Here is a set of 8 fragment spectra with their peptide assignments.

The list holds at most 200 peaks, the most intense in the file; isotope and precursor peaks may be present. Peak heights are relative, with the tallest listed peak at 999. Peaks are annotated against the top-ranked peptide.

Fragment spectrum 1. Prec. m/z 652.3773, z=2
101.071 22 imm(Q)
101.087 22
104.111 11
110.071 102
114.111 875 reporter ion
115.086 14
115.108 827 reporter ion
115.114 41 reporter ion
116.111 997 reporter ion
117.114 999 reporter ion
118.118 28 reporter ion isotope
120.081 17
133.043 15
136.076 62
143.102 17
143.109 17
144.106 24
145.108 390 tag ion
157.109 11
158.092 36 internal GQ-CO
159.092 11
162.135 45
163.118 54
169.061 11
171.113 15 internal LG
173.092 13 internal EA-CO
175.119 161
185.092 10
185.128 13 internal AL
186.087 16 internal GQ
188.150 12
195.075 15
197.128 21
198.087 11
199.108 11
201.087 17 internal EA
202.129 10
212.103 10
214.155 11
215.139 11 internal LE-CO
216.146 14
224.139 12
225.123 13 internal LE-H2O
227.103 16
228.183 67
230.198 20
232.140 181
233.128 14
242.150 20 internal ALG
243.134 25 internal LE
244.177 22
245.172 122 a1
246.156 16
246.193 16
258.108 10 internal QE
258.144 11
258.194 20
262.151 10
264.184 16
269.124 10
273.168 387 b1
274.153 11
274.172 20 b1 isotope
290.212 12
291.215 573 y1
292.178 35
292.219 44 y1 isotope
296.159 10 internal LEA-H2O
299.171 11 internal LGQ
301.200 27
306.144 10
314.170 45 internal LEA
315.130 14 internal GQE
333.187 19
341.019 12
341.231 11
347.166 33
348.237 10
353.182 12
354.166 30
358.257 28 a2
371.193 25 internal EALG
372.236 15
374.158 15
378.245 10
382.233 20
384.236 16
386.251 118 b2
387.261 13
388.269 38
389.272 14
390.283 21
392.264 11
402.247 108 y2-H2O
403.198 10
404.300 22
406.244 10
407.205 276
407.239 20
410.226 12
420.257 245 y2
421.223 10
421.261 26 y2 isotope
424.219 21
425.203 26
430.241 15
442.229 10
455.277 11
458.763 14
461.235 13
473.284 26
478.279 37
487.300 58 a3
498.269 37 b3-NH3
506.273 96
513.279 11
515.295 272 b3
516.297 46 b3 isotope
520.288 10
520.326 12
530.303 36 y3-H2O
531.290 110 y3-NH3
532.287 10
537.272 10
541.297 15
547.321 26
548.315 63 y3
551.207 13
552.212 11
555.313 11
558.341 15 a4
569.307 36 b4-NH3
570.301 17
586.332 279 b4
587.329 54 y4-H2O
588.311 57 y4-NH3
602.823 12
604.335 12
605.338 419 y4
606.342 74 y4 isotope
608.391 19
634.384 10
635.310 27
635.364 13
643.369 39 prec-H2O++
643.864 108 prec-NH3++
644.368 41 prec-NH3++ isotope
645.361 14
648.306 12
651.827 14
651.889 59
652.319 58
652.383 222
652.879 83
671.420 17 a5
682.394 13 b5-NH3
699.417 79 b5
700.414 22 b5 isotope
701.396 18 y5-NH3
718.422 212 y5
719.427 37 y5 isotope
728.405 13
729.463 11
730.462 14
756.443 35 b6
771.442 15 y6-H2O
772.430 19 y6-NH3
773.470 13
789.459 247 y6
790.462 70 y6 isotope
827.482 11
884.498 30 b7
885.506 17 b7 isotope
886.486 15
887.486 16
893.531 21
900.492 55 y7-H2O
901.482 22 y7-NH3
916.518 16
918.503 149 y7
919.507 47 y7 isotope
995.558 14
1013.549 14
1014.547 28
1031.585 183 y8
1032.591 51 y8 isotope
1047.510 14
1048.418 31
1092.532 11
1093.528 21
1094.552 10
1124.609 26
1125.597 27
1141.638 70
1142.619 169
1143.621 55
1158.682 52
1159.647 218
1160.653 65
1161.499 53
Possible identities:
* [iTRAQ4plex]-QLEALGQEK[iTRAQ4plex] | near certain
Bond coverage: 8 of 8
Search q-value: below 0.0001
From protein: Keratin, type II cytoskeletal 8 (Krt8, P11679)

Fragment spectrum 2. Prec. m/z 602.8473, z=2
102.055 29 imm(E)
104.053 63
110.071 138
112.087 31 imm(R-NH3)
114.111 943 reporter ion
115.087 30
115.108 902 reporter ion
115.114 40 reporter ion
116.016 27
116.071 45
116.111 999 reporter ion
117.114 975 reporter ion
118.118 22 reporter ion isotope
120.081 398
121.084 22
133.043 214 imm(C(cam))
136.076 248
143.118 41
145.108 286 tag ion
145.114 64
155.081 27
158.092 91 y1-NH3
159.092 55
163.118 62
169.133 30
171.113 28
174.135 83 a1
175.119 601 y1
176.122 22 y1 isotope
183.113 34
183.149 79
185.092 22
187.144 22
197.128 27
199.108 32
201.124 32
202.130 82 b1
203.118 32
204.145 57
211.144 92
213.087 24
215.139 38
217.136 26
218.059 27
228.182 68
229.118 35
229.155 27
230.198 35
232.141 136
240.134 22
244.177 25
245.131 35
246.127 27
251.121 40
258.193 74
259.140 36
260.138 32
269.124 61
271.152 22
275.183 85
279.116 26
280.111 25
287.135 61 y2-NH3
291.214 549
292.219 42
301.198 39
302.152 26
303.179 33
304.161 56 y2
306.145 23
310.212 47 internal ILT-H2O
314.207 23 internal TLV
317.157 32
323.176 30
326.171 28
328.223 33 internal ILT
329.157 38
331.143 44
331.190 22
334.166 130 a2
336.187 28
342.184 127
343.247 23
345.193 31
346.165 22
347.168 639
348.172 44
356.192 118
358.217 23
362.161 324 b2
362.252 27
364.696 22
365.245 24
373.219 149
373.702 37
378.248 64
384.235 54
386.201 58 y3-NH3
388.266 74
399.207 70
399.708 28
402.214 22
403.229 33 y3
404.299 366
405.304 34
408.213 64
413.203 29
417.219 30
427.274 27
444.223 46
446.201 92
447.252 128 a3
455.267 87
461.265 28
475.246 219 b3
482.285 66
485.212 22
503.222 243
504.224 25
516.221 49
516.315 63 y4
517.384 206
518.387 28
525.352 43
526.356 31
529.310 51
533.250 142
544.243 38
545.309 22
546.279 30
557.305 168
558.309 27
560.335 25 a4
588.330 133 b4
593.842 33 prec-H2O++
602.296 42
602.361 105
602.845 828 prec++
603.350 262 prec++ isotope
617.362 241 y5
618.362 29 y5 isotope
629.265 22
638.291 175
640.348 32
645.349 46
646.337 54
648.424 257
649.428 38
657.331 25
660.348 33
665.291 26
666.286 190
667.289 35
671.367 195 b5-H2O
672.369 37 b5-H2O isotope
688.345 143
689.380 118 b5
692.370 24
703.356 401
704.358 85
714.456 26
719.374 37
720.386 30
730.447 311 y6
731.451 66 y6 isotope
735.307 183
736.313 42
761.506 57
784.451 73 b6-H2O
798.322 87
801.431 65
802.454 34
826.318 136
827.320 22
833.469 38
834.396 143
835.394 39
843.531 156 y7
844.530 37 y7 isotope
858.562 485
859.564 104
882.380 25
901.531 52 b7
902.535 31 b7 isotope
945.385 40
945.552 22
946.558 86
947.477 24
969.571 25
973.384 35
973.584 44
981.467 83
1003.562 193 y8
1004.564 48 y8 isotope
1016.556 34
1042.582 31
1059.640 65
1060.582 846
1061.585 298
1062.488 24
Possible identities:
* [iTRAQ4plex]-GC[Carbamidomethyl]ILTLVER | near certain
Bond coverage: 8 of 8
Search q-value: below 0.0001
From protein: Eukaryotic translation initiation factor 3 subunit C (Eif3c, Q8R1B4)

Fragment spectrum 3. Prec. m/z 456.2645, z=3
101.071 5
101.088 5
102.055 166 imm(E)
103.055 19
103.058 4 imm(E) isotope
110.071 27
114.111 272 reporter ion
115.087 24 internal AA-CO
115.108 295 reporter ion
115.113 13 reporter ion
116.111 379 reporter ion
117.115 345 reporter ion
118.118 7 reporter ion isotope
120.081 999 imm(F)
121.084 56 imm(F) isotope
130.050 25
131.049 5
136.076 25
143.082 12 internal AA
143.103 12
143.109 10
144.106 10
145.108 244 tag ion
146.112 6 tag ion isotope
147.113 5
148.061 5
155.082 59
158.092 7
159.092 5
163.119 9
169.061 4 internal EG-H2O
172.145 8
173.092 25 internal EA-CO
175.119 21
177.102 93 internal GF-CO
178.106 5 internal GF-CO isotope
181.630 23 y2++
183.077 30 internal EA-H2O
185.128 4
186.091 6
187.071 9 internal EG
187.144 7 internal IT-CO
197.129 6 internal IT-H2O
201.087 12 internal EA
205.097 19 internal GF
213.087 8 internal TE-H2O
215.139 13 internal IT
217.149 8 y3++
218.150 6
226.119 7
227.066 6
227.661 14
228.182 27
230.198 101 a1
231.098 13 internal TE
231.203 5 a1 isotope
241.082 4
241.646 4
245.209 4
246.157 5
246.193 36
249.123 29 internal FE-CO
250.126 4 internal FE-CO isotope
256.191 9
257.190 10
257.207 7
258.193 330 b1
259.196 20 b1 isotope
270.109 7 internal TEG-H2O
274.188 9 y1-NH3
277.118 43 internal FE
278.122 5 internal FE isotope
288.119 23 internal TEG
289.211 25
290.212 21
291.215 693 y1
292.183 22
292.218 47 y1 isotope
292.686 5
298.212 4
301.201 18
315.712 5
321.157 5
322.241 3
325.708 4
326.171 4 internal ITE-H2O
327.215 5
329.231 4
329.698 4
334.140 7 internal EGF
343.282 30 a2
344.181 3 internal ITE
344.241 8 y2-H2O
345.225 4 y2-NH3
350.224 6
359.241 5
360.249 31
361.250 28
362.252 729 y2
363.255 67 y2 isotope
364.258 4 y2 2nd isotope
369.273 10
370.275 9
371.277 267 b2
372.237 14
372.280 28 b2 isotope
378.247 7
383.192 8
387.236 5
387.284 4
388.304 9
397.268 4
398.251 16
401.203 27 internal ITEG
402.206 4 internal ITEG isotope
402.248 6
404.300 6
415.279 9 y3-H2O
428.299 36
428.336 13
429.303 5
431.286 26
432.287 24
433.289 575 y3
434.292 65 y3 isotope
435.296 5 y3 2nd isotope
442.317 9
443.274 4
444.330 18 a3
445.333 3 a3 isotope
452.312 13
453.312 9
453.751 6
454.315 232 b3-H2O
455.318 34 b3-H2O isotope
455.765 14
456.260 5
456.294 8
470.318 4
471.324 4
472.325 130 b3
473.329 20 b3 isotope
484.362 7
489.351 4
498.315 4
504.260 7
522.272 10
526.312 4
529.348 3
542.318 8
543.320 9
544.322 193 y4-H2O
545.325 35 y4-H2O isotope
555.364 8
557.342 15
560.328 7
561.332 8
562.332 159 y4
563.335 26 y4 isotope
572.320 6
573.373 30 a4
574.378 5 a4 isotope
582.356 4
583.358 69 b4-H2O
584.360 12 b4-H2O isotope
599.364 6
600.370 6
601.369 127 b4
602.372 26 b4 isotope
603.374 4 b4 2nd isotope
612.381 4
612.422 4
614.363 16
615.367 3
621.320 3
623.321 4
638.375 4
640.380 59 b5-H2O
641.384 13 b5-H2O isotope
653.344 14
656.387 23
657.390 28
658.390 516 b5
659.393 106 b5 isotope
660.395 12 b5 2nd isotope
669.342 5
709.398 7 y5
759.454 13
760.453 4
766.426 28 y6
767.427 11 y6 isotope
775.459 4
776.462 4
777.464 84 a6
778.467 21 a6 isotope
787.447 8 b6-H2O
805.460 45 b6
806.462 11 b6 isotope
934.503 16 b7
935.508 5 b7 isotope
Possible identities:
* [iTRAQ4plex]-IITEGFEAAK[iTRAQ4plex] | near certain
Bond coverage: 9 of 9
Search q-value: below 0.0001
From protein: T-complex protein 1 subunit zeta (Cct6a, P80317)

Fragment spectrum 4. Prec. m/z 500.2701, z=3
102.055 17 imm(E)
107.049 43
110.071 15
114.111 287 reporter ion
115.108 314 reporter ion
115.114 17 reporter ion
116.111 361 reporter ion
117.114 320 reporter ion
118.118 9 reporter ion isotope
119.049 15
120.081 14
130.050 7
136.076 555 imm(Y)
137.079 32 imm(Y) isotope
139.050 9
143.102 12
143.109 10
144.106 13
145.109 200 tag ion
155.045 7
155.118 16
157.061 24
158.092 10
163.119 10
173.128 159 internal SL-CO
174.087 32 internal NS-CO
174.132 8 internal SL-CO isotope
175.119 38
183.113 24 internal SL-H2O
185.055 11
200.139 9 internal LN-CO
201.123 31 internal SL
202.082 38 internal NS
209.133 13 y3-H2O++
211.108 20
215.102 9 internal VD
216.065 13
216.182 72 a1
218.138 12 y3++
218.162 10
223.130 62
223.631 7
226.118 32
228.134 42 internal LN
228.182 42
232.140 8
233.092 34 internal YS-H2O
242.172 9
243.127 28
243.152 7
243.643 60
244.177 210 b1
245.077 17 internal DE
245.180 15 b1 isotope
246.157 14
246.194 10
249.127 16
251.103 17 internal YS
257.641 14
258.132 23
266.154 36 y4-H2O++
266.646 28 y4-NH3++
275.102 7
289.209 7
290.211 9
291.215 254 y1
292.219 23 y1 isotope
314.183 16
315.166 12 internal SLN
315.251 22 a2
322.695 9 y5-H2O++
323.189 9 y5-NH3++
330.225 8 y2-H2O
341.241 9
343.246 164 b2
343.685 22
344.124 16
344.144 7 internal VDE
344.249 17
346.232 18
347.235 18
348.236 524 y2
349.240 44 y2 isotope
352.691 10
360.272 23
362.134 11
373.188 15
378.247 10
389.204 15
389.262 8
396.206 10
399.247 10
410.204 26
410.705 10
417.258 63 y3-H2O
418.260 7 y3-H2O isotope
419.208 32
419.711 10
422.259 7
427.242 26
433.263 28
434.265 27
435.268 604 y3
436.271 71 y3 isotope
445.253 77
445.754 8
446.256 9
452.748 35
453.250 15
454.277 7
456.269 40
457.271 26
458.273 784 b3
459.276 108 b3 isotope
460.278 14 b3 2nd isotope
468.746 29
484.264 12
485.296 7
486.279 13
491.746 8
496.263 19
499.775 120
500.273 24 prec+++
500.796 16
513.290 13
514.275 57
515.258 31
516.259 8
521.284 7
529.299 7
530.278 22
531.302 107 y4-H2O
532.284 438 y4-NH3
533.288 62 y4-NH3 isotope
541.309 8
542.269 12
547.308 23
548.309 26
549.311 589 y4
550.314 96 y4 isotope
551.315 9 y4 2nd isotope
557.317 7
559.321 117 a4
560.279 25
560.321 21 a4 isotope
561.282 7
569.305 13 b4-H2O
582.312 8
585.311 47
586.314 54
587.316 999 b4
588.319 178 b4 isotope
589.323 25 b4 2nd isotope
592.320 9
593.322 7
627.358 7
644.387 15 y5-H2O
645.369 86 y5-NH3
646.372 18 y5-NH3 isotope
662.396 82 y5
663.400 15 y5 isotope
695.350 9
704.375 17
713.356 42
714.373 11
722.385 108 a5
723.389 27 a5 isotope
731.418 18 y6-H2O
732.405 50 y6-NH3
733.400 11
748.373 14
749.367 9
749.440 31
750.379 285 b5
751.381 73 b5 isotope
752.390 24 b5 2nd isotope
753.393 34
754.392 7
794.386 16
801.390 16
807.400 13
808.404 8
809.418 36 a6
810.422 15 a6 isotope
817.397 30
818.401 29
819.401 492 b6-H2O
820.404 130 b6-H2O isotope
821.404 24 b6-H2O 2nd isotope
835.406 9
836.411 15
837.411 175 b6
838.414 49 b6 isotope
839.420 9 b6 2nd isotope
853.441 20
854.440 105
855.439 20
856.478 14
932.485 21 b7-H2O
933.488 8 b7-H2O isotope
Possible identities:
* [iTRAQ4plex]-VVDEYSLNSGK[iTRAQ4plex] | near certain
Bond coverage: 10 of 10
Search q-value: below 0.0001
From protein: Hexokinase-1 (Hk1, P17710)

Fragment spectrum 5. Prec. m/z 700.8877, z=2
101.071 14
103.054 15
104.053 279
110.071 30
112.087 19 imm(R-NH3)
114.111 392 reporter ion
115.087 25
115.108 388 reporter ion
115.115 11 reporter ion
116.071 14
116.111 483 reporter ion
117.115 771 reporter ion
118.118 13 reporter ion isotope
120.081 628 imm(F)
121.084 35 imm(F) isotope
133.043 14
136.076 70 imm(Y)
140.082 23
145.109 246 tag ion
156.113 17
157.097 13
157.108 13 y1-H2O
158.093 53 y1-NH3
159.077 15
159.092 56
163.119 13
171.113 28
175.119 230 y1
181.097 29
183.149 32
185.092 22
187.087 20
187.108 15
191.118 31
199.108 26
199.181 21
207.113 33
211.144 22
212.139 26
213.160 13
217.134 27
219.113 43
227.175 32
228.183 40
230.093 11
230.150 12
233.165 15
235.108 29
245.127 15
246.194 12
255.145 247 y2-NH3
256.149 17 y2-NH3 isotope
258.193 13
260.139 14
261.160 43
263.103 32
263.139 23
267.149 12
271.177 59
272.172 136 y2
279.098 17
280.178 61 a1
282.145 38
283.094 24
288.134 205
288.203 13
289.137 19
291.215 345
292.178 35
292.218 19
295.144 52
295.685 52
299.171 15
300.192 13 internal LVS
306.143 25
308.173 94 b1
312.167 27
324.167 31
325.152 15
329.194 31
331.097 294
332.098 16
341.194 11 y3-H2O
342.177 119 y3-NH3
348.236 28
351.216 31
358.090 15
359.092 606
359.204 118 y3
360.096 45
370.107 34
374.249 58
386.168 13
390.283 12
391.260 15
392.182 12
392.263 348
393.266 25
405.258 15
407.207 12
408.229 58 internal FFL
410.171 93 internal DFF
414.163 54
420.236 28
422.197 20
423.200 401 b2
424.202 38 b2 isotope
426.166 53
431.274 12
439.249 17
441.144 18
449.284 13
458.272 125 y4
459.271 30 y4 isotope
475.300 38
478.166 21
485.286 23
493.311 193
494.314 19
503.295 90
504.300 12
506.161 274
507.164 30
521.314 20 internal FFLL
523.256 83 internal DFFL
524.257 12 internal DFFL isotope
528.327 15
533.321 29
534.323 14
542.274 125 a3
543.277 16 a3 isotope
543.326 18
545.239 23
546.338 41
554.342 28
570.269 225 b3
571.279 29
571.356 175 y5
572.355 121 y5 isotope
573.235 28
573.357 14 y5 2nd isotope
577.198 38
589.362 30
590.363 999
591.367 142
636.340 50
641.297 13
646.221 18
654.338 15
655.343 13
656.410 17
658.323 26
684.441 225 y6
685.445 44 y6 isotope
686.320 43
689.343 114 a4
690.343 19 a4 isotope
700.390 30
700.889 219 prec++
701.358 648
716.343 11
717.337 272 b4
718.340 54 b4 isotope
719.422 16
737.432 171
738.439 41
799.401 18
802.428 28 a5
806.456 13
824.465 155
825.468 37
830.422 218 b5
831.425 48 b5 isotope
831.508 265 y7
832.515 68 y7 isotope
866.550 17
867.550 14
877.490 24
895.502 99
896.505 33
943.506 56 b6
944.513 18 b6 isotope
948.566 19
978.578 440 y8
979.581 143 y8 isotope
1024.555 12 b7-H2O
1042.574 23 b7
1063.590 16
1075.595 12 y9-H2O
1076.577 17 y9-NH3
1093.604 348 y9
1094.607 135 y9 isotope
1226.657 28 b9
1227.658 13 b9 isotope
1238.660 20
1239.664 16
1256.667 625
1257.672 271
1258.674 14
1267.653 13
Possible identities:
* [iTRAQ4plex]-YDFFLLVSPR | near certain
Bond coverage: 9 of 9
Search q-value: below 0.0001
From protein: Interferon-inducible GTPase 5 (Irgc, Q8C262)

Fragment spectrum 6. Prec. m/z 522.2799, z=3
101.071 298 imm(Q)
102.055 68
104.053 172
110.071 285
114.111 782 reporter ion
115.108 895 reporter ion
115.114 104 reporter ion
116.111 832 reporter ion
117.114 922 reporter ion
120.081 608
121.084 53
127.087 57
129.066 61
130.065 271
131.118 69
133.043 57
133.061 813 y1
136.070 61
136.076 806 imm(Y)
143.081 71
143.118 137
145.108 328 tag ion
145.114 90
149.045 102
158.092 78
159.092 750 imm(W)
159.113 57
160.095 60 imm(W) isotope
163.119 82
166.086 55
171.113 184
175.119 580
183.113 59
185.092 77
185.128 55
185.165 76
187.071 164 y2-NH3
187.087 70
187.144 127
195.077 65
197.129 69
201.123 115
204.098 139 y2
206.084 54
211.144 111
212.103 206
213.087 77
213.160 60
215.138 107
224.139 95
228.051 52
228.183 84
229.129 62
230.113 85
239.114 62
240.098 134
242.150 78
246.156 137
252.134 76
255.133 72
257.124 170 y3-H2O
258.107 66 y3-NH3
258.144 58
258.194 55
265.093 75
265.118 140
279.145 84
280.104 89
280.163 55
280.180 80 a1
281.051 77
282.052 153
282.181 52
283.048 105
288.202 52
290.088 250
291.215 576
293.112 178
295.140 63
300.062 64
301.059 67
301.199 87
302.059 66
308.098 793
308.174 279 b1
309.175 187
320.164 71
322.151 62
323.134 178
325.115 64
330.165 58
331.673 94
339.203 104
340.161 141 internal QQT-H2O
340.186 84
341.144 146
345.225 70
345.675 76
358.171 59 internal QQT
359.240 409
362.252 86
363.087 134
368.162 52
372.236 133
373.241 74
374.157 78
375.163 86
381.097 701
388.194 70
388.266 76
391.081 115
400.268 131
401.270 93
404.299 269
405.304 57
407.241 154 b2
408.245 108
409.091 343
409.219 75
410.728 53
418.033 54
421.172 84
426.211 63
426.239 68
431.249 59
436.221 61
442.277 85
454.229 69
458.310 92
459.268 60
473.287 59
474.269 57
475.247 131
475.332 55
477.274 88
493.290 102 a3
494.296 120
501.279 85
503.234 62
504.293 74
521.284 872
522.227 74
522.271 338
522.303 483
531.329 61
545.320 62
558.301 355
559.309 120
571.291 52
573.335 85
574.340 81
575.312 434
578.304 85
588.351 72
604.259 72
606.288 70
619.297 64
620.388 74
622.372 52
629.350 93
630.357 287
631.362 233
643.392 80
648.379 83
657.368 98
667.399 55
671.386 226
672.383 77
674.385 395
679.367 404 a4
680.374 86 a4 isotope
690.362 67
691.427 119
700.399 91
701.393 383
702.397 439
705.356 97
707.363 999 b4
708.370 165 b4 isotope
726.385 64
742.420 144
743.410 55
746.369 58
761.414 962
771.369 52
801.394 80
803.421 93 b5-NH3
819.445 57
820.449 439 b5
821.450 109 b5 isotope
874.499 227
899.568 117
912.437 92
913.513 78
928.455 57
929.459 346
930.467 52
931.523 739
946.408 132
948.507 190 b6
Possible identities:
* [iTRAQ4plex]-YVNWIQQTIAAN | near certain
Bond coverage: 7 of 11
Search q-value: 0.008

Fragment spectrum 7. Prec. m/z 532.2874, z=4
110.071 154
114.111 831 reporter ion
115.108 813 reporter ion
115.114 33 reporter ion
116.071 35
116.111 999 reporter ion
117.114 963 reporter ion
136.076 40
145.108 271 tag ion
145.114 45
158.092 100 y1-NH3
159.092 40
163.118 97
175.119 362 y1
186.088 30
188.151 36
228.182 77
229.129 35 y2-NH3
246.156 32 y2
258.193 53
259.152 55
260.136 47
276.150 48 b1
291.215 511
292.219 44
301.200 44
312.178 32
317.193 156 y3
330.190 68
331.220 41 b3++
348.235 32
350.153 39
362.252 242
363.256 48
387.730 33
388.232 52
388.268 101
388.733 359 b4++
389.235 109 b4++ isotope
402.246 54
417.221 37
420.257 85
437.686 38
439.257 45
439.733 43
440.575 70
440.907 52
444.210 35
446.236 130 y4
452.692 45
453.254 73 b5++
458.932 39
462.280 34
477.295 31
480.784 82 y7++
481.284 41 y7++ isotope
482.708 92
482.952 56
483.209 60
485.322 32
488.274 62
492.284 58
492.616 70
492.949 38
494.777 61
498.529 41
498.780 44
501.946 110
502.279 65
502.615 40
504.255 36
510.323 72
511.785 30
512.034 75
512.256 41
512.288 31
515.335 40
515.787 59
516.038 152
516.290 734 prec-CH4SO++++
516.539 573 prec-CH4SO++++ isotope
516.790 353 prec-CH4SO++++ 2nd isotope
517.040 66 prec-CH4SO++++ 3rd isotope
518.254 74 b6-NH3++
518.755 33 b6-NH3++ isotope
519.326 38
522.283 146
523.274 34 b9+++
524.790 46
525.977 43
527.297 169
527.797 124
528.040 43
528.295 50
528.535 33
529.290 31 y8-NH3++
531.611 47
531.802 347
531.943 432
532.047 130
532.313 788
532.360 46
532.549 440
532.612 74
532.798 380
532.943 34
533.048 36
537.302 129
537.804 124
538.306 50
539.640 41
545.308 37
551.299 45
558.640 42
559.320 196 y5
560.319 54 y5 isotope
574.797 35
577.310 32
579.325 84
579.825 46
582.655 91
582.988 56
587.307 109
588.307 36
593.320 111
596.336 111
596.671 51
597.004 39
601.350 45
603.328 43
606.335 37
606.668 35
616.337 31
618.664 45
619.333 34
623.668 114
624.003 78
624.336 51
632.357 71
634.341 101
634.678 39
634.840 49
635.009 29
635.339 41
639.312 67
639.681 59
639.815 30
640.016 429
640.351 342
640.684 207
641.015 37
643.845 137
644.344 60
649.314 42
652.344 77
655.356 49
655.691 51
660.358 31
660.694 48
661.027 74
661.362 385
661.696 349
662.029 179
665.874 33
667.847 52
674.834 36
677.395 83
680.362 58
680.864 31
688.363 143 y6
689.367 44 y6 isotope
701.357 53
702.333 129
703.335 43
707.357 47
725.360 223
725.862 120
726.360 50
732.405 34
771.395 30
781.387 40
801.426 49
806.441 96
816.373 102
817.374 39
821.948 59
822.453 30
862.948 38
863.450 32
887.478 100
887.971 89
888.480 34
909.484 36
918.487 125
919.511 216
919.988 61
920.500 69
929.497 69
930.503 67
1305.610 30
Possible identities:
* [iTRAQ4plex]-MLK[iTRAQ4plex]DEM[Oxidation]NK[iTRAQ4plex]EIEAAR | very likely
Bond coverage: 11 of 13
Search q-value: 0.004
From protein: Outer dense fiber protein 2 (Odf2, A3KGV1)

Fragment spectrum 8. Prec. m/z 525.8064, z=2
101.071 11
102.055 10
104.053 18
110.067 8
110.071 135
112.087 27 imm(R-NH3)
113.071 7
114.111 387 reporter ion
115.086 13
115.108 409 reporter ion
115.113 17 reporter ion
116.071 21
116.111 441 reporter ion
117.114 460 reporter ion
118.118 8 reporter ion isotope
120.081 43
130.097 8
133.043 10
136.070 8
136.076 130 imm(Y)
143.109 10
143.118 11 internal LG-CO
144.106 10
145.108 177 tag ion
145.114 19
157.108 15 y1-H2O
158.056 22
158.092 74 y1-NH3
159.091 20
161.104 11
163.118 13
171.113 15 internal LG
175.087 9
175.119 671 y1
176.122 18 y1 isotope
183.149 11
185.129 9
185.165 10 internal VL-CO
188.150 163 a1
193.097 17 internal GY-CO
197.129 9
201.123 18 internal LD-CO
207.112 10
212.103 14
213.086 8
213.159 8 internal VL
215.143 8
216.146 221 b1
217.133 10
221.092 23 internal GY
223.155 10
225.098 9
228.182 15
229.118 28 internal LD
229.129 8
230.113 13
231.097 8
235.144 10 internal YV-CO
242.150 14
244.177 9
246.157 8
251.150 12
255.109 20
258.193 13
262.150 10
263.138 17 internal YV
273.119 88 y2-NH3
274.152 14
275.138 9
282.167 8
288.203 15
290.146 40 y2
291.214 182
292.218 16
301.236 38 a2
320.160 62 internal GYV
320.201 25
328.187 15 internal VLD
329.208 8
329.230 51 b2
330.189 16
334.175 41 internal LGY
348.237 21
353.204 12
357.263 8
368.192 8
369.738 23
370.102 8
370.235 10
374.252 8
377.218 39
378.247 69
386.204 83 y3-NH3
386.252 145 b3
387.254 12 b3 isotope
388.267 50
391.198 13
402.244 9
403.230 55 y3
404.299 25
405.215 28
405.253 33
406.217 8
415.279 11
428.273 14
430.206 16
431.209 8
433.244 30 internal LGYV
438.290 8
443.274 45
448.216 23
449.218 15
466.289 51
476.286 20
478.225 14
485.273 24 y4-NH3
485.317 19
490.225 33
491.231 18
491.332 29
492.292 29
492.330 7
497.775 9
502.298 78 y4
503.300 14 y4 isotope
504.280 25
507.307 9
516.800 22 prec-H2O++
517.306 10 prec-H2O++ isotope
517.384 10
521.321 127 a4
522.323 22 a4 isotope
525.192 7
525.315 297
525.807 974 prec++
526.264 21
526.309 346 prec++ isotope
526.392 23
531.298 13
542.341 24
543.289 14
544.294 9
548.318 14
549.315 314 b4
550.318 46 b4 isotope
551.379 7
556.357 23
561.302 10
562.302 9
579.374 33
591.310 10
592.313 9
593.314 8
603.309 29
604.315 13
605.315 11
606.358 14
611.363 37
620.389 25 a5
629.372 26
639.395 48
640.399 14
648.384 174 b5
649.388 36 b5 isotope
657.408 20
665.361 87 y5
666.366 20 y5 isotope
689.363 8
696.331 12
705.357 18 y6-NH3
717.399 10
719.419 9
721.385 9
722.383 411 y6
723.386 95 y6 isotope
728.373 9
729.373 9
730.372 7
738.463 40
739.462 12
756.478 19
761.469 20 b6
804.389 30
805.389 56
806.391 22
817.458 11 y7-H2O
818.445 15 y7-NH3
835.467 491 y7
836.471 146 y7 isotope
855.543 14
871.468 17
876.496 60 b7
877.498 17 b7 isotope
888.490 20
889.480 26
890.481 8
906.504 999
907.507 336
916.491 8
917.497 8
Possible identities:
* [iTRAQ4plex]-ALGYVLDR | near certain
Bond coverage: 7 of 7
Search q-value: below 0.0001
From protein: Inositol polyphosphate-5-phosphatase A (Inpp5a, Q7TNC9)

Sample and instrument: Origin (species): Mus musculus. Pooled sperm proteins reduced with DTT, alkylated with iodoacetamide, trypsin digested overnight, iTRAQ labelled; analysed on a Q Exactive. Experimental condition: material: sperm; itraq mix: Cmtm4 knockout and wild type. enzyme=trypsin. The instrument used was Q Exactive.